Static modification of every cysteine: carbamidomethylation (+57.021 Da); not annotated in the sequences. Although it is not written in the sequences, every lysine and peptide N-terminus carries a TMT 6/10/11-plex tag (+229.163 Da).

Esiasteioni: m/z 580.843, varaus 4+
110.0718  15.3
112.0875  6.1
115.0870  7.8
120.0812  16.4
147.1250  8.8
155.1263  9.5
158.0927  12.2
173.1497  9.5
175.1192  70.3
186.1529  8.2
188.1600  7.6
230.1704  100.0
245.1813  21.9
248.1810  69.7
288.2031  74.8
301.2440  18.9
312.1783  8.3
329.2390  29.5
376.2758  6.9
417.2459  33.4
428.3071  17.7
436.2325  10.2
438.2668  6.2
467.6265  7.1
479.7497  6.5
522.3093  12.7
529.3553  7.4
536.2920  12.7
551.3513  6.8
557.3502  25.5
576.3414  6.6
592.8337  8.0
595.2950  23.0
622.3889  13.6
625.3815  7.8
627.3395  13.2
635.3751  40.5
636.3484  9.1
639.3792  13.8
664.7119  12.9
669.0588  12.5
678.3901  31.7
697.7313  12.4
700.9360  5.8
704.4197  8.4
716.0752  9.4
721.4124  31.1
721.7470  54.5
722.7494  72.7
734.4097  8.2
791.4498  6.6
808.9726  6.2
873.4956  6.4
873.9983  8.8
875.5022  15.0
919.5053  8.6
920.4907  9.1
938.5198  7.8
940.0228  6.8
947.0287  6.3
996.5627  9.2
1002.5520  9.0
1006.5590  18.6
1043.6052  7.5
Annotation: 175.1192 = y1 +R | 288.2031 = y2 +L | 417.2459 = y3 +E | 1043.6052 = y7 | 522.3093 = y7(2+) | 700.9360 = y8(2+) +K | 467.6265 = y8(3+) | 808.9726 = y10(2+) +SE | 947.0287 = y12(2+) +EF | 996.5627 = y13(2+) +V | 664.7119 = y13(3+) | 329.2390 = b1 +V | 428.3071 = b2 +V | 557.3502 = b3 +E | 704.4197 = b4 +F | 791.4498 = b5 +S | 920.4907 = b6 +E | 639.3792 = b7(2+) +K | 635.3751 = b11(3+) | 678.3901 = b12(3+) +E | 158.0927 = y1-NH3 | 873.4956 = y11-H2O(2+) | 873.9983 = y11-NH3(2+) | 938.5198 = y12-NH3(2+) | 301.2440 = a1 | 529.3553 = a3 | 576.3414 = precursor-H2O(4+) | 721.4124 = internal FSEK | 112.0875 = immonium R-NH3 | 120.0812 = immonium F | 230.1704 = tag ion
Peptide: VVEFSEKPKGDELR
P(correct): 0.99
Chemical formula: C96[13C]12H177N22[15N]3O30 | Taxon: Synechococcus elongatus | Residues the ladder does not order: P8-D11

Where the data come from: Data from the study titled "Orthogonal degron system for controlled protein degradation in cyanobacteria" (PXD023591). The sample was prepared from Synechococcus elongatus PCC 7942 = FACHB-805. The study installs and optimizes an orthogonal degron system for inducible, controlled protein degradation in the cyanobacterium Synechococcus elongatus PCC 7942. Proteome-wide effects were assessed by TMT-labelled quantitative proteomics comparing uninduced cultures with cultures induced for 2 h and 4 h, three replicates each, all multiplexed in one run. Conditions of this sample: strain: PCC 7942; method: TMT labelling, nanoLC-MS/MS Q Exactive HF-X, HCD DDA; mixed conditions: uninduced, 2 h induced, 4 h induced degron system (3 replicates each). Cleaved with trypsin.